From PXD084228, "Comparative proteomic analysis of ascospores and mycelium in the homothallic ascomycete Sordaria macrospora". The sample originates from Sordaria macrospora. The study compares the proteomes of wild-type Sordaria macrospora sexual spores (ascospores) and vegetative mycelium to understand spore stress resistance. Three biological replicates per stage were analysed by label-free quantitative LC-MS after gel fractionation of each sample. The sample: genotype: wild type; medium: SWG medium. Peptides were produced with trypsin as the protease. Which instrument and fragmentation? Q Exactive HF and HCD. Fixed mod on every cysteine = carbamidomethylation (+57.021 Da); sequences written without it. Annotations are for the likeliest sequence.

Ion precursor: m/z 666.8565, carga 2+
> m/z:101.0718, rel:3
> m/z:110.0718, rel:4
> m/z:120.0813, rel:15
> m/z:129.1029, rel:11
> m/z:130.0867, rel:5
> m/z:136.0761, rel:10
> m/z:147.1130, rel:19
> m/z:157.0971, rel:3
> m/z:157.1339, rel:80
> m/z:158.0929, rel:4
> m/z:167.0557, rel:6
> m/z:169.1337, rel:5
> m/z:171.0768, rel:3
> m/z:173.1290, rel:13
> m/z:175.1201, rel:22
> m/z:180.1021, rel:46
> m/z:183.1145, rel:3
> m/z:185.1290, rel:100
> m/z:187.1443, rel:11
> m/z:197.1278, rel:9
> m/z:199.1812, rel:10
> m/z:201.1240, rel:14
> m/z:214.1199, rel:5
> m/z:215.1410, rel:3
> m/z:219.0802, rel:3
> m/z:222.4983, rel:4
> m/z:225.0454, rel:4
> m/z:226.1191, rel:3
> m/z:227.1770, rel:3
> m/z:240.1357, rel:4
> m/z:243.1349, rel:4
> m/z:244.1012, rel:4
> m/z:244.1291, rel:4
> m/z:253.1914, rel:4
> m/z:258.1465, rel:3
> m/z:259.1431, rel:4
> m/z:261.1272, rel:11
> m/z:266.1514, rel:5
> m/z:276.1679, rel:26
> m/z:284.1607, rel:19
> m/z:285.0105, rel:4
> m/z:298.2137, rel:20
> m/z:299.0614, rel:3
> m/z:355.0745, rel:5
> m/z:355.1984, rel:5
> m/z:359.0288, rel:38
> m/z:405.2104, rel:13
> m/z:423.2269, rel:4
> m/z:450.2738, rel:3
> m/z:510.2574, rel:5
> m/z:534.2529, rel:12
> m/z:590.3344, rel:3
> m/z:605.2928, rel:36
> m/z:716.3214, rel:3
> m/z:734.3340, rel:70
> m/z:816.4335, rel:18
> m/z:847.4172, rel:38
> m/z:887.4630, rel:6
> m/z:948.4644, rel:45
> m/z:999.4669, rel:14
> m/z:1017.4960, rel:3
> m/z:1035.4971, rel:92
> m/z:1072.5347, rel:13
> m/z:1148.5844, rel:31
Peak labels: [(185.1290, "b2"), (1035.4971, "y9"), (157.1339, "a2"), (734.3340, "y6"), (948.4644, "y8"), (847.4172, "y7"), (605.2928, "y5"), (1148.5844, "y10"), (276.1679, "y2"), (175.1201, "y1"), (298.2137, "b3"), (201.1240, "internal LS"), (405.2104, "y3"), (173.1290, "internal LS-CO"), (534.2529, "y4"), (187.1443, "internal TI-CO"), (199.1812, "internal LL-CO"), (197.1278, "internal TI-H2O"), (259.1431, "y2-NH3"), (158.0929, "y1-NH3"), (243.1349, "internal IE"), (1017.4960, "y9-H2O"), (183.1145, "internal LS-H2O"), (215.1410, "internal TI"), (227.1770, "internal LL"), (716.3214, "y6-H2O")]
Best hit: ALLSTIEAEETR, confident
Modifications: none | Formula: C56H97N15O22 | Mass error: +3.9 ppm | Bond coverage: 10 of 11 | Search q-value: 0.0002 | From protein: serine--tRNA ligase (SMACR_09365, A0A8S8ZKW8) | Protein positions: 156-167 | Organism: Sordaria macrospora | Measured neutral mass: 1331.698 Da | Residues whose order the peaks leave open: A1-L2